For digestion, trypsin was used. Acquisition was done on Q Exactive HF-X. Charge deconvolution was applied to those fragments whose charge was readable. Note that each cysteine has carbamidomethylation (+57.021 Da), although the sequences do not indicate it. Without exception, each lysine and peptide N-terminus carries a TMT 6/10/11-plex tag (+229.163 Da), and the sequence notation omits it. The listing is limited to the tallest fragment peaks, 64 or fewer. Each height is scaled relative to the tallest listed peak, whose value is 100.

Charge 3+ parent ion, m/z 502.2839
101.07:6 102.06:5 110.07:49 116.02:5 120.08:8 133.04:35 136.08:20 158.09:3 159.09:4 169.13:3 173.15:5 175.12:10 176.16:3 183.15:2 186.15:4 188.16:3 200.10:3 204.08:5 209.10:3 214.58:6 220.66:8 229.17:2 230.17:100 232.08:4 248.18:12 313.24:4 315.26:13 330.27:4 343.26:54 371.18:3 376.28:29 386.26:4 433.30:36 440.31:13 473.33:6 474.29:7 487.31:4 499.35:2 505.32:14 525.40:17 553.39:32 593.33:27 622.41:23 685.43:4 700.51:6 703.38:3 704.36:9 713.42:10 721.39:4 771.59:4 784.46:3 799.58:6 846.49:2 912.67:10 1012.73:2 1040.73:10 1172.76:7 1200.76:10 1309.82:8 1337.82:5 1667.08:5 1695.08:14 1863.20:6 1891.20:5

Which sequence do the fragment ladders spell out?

The precursor ion at m/z 502.2839 carries charge 3+, so its neutral mass is 1503.830 Da.

Reading the y ions from the C-terminus, with water plus a proton (19.018) as the start:
y1 376.28: +357.26 = K(+229.16)
y2 433.30: +57.02 = G
y3 593.33: +160.03 = C(+57.02)
y4 721.39: +128.06 = Q
Step from the final y ion to the whole peptide (MH+): 783.45 = a gap of unknown composition

b series from the N-terminal end, starting value H+ (1.007):
b1 343.26: +342.25 = L/I with the terminal +229.16
b2 440.31: +97.05 = P
b3 553.39: +113.08 = L/I
b4 713.42: +160.03 = C(+57.02)
b5 784.46: +71.04 = A

We match the spectrum to LPICAQCGK, calculated mass 1503.831 Da. The steps do not tell L from I, so the letters chosen there are not shown by the ladders.

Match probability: 99%
Fragment matches: 230.17 [intact tag] | 343.26 [b1] | 433.30 [y2] | 133.04 [C(cam) immonium] | 553.39 [b3] | 376.28 [y1] | 593.33 [y3] | 525.40 [a3] | 315.26 [a1] | 440.31 [b2] | 713.42 [b4] | 704.36 [y4-NH3] | 101.07 [Q immonium] | 685.43 [a4] | 721.39 [y4] | 784.46 [b5] | 703.38 [y4-H2O] | 371.18 [internal PIC]